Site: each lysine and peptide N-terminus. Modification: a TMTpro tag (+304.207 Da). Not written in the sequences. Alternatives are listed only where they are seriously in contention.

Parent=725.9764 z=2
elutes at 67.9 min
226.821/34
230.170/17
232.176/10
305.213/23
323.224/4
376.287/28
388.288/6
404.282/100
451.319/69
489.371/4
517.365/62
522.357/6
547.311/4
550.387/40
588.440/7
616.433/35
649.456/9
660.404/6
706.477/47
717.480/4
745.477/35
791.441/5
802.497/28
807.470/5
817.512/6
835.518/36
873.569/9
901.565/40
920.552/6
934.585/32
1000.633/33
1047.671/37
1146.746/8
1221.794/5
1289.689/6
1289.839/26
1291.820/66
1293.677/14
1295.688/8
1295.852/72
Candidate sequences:
  VIVEGVVK | 99%
PTMs: only the fixed ones
Elemental formula: C55[13C]14H121N11[15N]4O17
Calculated mass: 1449.9416 Da
Share of listed intensity explained: 69%
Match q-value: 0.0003
Neutral mass: 1449.938 Da
Residues whose order the peaks leave open: none
Marked peaks:
- y1 +K, 451.319
- y2 +V, 550.387
- y3 +V, 649.456
- y4 +G, 706.477
- y5 +E, 835.518
- y6 +V, 934.585
- y7 +I, 1047.671
- b1 +V, 404.282
- b2 +I, 517.365
- b3 +V, 616.433
- b4 +E, 745.477
- b5 +G, 802.497
- b6 +V, 901.565
- b7 +V, 1000.633
- y5-H2O, 817.512
- a1, 376.287
- a2, 489.371
- a3, 588.440
- a4, 717.480
- a6, 873.569
- intact tag, 305.213

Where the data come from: Digestion protease: trypsin. Mass spectrometer used: Orbitrap Fusion Lumos.